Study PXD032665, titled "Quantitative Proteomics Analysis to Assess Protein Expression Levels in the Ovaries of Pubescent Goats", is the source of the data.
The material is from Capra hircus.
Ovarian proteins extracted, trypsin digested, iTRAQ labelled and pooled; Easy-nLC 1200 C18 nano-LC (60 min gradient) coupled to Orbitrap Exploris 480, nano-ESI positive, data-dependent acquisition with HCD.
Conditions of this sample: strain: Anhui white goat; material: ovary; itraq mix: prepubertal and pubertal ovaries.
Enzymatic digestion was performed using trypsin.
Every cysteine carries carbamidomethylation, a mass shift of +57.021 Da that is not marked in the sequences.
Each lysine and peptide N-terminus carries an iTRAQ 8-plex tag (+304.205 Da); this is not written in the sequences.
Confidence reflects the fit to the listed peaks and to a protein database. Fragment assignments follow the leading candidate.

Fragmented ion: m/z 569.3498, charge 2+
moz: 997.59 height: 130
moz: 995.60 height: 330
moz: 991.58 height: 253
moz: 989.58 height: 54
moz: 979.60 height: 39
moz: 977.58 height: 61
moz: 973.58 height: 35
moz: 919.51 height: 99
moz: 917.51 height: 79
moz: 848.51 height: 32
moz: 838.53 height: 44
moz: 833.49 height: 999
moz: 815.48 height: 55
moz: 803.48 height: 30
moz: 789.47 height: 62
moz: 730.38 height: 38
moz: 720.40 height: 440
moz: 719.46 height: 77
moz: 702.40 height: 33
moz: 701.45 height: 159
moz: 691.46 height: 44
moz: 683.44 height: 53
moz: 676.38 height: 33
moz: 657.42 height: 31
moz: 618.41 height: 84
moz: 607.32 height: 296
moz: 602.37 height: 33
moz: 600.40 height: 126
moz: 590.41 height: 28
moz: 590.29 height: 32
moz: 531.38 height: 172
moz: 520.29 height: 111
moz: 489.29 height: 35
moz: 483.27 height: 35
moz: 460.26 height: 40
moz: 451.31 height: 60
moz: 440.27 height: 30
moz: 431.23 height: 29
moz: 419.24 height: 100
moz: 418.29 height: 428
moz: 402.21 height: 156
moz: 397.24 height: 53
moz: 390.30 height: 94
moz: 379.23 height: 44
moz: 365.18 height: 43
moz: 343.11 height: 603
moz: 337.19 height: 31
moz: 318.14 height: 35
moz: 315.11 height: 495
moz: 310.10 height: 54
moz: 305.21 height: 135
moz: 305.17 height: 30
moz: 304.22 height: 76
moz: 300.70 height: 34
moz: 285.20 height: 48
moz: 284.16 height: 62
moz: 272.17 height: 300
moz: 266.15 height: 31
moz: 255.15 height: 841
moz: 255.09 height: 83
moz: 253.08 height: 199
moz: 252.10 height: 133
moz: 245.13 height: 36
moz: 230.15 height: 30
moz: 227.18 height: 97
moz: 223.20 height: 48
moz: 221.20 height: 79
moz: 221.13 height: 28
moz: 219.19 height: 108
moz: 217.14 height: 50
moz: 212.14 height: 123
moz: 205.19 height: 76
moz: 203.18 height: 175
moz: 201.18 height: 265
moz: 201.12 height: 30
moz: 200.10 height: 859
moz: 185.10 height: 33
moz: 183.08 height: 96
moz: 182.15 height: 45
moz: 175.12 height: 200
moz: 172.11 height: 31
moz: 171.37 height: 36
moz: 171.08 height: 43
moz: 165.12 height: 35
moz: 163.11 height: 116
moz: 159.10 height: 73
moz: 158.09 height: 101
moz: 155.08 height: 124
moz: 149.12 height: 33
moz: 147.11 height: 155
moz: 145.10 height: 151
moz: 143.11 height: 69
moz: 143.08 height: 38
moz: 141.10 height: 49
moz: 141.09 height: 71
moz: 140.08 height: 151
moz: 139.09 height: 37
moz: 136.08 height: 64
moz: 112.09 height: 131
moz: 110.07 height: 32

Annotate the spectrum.
175.12 (y1) | 272.17 (y2) | 419.24 (y3) | 520.29 (y4) | 607.32 (y5) | 720.40 (y6) | 418.29 (b1) | 531.38 (b2) | 618.41 (b3) | 719.46 (b4) | 158.09 (y1-NH3) | 255.15 (y2-NH3) | 402.21 (y3-NH3) | 590.29 (y5-NH3) | 702.40 (y6-H2O) | 600.40 (b3-H2O) | 701.45 (b4-H2O) | 390.30 (a1) | 590.41 (a3) | 691.46 (a4) | 112.09 (Imm-R-NH3)

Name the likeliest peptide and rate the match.
LLSTFPR [98%]

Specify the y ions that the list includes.
y1, y2, y3, y4, y5 and y6.

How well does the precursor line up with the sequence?
Taking 569.3503 as the calculated m/z, the error equals -0.9 ppm.